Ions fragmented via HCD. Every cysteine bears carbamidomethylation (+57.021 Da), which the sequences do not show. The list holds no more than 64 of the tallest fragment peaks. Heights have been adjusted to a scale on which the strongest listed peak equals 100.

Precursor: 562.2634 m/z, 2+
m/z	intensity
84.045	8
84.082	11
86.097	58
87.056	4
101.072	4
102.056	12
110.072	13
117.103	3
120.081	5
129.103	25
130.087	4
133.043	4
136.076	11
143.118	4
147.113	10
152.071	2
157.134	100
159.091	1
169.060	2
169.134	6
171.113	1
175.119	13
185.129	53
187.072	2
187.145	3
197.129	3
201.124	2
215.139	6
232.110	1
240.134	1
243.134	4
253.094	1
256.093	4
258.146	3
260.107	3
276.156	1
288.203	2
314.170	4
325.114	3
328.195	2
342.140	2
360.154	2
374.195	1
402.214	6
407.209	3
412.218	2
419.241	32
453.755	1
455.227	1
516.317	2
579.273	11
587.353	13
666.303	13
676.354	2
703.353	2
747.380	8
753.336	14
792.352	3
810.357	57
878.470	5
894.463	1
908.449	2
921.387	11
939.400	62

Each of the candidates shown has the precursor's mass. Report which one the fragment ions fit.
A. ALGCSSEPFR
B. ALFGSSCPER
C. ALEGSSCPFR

C fits best.

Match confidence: 0.99
Assigned peaks:
y1	175.12
y3	419.24
y4	579.27
y5	666.30
y6	753.34
y7	810.36
y8	939.40
b2	185.13
b3	314.17
y3-NH3	402.21
y7-H2O	792.35
y8-H2O	921.39
a2	157.13
int. EG-H2O	169.06
int. EG	187.07
int. LE-CO	215.14
int. LE	243.13
E-H2O immonium	84.05
L/I immonium	86.10
E immonium	102.06
F immonium	120.08
C(cam) immonium	133.04